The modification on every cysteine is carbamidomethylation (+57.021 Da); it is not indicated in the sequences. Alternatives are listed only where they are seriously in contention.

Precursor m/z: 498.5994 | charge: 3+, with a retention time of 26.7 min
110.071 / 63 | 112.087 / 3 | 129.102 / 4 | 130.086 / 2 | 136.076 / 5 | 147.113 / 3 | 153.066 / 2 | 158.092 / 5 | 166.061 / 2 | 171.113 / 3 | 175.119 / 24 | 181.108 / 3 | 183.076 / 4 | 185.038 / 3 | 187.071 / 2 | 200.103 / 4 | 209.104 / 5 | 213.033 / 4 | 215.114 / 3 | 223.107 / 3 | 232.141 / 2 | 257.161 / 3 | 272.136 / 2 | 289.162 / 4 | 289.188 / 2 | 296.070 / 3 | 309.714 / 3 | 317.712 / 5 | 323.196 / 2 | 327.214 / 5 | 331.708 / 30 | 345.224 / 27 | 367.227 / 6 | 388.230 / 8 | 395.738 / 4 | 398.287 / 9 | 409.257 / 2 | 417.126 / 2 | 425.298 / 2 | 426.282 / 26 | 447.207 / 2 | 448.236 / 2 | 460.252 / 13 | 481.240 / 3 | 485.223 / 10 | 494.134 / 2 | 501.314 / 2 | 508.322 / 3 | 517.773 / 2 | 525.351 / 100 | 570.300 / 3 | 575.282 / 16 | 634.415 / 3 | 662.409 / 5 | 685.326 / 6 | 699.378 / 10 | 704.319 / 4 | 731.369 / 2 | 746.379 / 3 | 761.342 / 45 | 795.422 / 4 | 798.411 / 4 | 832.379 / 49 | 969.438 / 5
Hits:
1. RAVVVHAGEDDLGR | 0.99
Mods: none
Formula: C62H104N22O21
Theoretical neutral mass: 1492.7746 Da
Explained intensity: 81%
Backbone bonds with an ion: 11 of 13
Protein: Extracellular superoxide dismutase [Cu-Zn] (SOD3, P08294)
Protein positions: 176-189
Taxon: Homo sapiens
Precursor neutral mass: 1492.776 Da
Fragment ions:
imm. H: 110.071
imm. R-17: 112.087
y(1)-17: 158.092
internal-AV: 171.113
y(1): 175.119
internal-HA-28: 181.108
internal-GE: 187.071
internal-HA: 209.104
y(2)-17: 215.114
y(2): 232.141
b(6)-17^2: 323.196
b(3): 327.214
b(6)^2: 331.708
y(3): 345.224
b(7)^2: 367.227
b(8)^2: 395.738
a(4): 398.287
b(4)-17: 409.257
internal-GEDD: 417.126
b(4): 426.282
y(4): 460.252
y(9)^2: 485.223
b(5)-17: 508.322
b(10)^2: 517.773
b(5): 525.351
y(5): 575.282
a(6): 634.415
b(6): 662.409
y(6): 704.319
y(7): 761.342
y(8): 832.379
y(9): 969.438

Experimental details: The sample material stems from Homo sapiens. The sample: clinical group: histologically normal; time: adult; material: urinary bladder; extract: basic reversed-phase peptide fractionation; method: basic reversed-phase fractionation, LTQ Orbitrap Elite; fraction: 18. The method of fragmentation was HCD.